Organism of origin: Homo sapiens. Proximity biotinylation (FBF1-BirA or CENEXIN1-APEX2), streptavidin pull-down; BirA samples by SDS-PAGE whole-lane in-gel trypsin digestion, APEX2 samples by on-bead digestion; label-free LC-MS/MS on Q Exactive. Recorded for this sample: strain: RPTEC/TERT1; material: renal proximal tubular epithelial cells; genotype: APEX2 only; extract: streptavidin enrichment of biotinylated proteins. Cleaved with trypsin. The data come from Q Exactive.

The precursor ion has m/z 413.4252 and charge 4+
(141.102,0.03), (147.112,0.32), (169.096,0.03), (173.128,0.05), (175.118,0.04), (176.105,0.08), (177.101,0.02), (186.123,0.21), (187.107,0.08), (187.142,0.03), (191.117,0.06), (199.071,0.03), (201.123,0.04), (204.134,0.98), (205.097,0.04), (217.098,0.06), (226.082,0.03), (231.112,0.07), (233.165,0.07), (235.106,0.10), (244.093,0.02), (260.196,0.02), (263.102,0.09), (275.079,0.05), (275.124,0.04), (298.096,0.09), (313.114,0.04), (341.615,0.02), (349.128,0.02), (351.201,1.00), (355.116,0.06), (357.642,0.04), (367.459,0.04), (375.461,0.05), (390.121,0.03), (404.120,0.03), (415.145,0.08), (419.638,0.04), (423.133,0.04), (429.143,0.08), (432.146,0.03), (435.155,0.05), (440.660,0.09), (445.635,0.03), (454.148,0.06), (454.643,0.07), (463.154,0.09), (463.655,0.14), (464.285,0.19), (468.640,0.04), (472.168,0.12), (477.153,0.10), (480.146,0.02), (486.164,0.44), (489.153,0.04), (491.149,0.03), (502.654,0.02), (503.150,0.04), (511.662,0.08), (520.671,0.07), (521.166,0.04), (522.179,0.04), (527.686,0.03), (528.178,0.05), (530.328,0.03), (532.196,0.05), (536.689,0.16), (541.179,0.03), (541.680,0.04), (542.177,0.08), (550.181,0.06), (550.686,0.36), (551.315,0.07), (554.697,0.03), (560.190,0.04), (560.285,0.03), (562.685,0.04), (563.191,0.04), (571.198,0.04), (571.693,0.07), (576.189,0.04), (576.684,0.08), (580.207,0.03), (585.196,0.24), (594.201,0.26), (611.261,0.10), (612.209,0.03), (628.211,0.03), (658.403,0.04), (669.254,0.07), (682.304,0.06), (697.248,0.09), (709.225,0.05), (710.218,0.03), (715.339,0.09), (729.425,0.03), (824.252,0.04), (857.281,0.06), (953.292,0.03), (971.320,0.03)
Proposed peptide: FDC[Carbamidomethyl]HHC[Carbamidomethyl]NESLFGK
How sure: 99%
Other possibilities: none
PTMs: carbamidomethylation on C3 and carbamidomethylation on C6 | Chemical formula: C70H99N21O22S2 | Explained intensity: 64% | Bond coverage: 11 of 12 | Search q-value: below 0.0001 | Protein match: Four and a half LIM domains protein 2 (FHL2, Q14192) | Protein positions: 5-17 | Measured neutral mass: 1649.672 Da | Residues the ladder does not order: F1-D2
Fragment matches:
147.112: y1 +K
204.134: y2 +G
351.201: y3 +F
176.105: y3++
464.285: y4 +L
551.315: y5 +S
263.102: b2 +FD
423.133: b3 +C[Carbamidomethyl]
560.190: b4 +H
697.248: b5 +H
349.128: b5++
857.281: b6 +C[Carbamidomethyl]
429.143: b6++
971.320: b7 +N
486.164: b7++
550.686: b8++ +E
367.459: b8+++
594.201: b9++ +S
186.123: y2-H2O
187.107: y2-NH3
542.177: b4-H2O
541.680: b8-H2O++
585.196: b9-H2O++
235.106: a2
532.196: a4
669.254: a5
173.128: SL-CO internal
177.101: FG-CO internal
201.123: SL internal
205.097: FG internal
226.082: NE-H2O internal
244.093: NE internal
275.079: C[Carbamidomethyl]N internal
275.124: HH internal
298.096: C[Carbamidomethyl]H internal
404.120: C[Carbamidomethyl]NE internal
435.155: C[Carbamidomethyl]HH internal
541.179: HC[Carbamidomethyl]NE internal
550.181: DC[Carbamidomethyl]HH internal